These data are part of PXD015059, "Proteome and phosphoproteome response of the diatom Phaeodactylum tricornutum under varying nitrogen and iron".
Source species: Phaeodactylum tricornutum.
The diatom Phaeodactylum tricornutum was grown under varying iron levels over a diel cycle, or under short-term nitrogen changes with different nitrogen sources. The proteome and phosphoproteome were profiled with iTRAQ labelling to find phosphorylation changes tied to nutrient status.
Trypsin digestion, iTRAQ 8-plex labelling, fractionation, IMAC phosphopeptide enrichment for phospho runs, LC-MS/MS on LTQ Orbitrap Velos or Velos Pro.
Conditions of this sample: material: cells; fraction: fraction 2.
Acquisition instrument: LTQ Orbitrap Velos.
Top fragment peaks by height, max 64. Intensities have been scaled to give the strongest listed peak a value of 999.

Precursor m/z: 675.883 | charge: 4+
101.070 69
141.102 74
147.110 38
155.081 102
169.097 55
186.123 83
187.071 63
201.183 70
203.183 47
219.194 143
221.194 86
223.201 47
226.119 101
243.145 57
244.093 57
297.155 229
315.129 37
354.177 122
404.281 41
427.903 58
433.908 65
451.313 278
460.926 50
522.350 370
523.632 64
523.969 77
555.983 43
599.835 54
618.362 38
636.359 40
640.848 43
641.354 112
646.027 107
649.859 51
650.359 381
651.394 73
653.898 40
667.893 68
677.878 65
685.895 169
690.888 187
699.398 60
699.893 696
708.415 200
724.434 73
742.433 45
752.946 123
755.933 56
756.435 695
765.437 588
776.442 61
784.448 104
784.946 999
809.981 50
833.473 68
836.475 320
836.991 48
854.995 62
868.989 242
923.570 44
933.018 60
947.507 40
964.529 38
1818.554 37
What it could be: {"[+304.2054]-K[+304.2054]ADM[+15.9949]QTVLGPAQAGGEAK[+304.2054]": "high, 99%"}
Calculated mass: 2699.5044 Da | Share of listed intensity explained: 73% | Precursor neutral mass: 2699.503 Da
Marked peaks:
101.07 immonium Q
141.10 int PA-CO
155.08 int GP
169.10 int PA
187.07 int AD
226.12 int GPA
244.09 int GGE
297.16 int PAQ
315.13 int AGGE
354.18 int GPAQ
451.31 y1
522.35 y2
599.84 b5(2+)
641.35 b6-H2O(2+)
650.36 b6(2+)
651.39 y3
690.89 b7-H2O(2+)
699.89 b7(2+)
708.42 y4
756.44 b8(2+)
765.44 y5
784.95 b9(2+)
833.47 b10(2+)
836.48 y6
868.99 b11(2+)
923.57 b3
933.02 b12(2+)
947.51 y7-NH3
964.53 y7